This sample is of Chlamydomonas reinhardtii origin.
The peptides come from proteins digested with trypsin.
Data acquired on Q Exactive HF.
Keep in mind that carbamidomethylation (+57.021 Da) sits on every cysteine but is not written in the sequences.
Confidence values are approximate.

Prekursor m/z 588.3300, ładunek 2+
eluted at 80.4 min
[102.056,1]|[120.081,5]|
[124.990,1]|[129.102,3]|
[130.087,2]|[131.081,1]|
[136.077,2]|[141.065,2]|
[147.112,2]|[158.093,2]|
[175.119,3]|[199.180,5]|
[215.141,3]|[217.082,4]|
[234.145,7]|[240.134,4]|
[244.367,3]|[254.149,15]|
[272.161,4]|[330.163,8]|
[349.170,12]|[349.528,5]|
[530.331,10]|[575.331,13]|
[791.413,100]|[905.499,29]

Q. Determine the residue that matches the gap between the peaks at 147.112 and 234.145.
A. Observed 87.033, residue mass 87.032, matched to serine (S).

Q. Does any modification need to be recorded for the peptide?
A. No, nothing to report.

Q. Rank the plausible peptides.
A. GTLLSELLDSK (prob. 0.99)

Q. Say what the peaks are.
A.
  102.056 E immonium
  129.102 y1-H2O+
  130.087 y1-NH3+
  131.081 a2+
  141.065 b2-H2O+
  147.112 y1+
  217.082 int. SE
  234.145 y2+
  254.149 b3-H2O+
  272.161 b3+
  330.163 int. LSE
  349.170 y3+
  575.331 y5+
  791.413 y7+

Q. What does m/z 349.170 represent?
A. For m/z 349.170, the assignment is y3+: the last 3 residues (DSK), charge 1+.

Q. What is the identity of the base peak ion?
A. You are looking at y7+ at m/z 791.413, which corresponds to the last 7 residues (SELLDSK), charge 1+.